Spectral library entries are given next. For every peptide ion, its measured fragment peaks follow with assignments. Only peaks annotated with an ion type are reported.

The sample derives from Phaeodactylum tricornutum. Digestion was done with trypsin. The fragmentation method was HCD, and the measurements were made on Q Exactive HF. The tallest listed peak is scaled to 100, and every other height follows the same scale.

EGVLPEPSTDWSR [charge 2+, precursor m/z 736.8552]
MZ=102.055 i=17 assignment=a1
MZ=158.092 i=15 assignment=y1-NH3
MZ=159.092 i=16 assignment=imm W
MZ=175.119 i=100 assignment=y1
MZ=187.072 i=76 assignment=b2
MZ=268.131 i=15 assignment=b3-H2O
MZ=286.141 i=63 assignment=b3
MZ=448.231 i=22 assignment=y3
MZ=848.392 i=59 assignment=y7
MZ=1074.485 i=79 assignment=y9
Reliability: 99%

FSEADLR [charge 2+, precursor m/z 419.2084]
MZ=102.055 i=7 assignment=imm E
MZ=112.087 i=5 assignment=imm R-NH3
MZ=120.081 i=100 assignment=imm F
MZ=158.092 i=11 assignment=y1-NH3
MZ=175.119 i=27 assignment=y1
MZ=207.112 i=8 assignment=a2
MZ=288.202 i=31 assignment=y2
MZ=603.303 i=5 assignment=y5
MZ=690.342 i=10 assignment=y6
Reliability: 90%

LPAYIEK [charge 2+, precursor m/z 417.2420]
MZ=102.055 i=48 assignment=imm E
MZ=129.102 i=100 assignment=y1-H2O
MZ=130.086 i=76 assignment=y1-NH3
MZ=136.076 i=50 assignment=imm Y
MZ=147.113 i=92 assignment=y1
MZ=258.145 i=47 assignment=y2-H2O
MZ=276.154 i=29 assignment=y2
MZ=332.160 i=70 assignment=int. PAY
MZ=360.699 i=40 assignment=y6^2
MZ=389.238 i=23 assignment=y3
MZ=552.304 i=32 assignment=y4
MZ=623.340 i=53 assignment=y5
MZ=720.393 i=28 assignment=y6
Reliability: 99%

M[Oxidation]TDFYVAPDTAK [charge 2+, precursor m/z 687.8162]
MZ=120.081 i=52 assignment=imm F
MZ=129.102 i=59 assignment=y1-H2O
MZ=130.086 i=24 assignment=y1-NH3
MZ=136.076 i=68 assignment=imm Y
MZ=147.113 i=52 assignment=y1
MZ=185.091 i=35 assignment=b2-CH4SO
MZ=200.139 i=23 assignment=y2-H2O
MZ=249.090 i=53 assignment=b2
MZ=319.197 i=31 assignment=y3
MZ=364.116 i=20 assignment=b3
MZ=531.278 i=100 assignment=y5
MZ=602.314 i=58 assignment=y6
MZ=701.382 i=22 assignment=y7
MZ=864.439 i=22 assignment=y8
Reliability: 99%

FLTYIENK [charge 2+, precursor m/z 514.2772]
MZ=102.055 i=6 assignment=imm E
MZ=120.081 i=100 assignment=imm F
MZ=129.102 i=39 assignment=y1-H2O
MZ=130.087 i=9 assignment=y1-NH3
MZ=136.076 i=48 assignment=imm Y
MZ=147.113 i=15 assignment=y1
MZ=197.128 i=6 assignment=int. LT-H2O
MZ=215.138 i=5 assignment=int. LT
MZ=233.165 i=31 assignment=a2
MZ=237.123 i=12 assignment=int. TY-CO
MZ=243.135 i=6 assignment=y4-H2O^2
MZ=244.131 i=6 assignment=y2-NH3
MZ=261.157 i=20 assignment=b2
MZ=265.119 i=13 assignment=int. TY
MZ=372.191 i=10 assignment=y3-H2O
MZ=390.199 i=6 assignment=y3
MZ=503.282 i=9 assignment=y4
MZ=767.394 i=9 assignment=b6
Reliability: 99%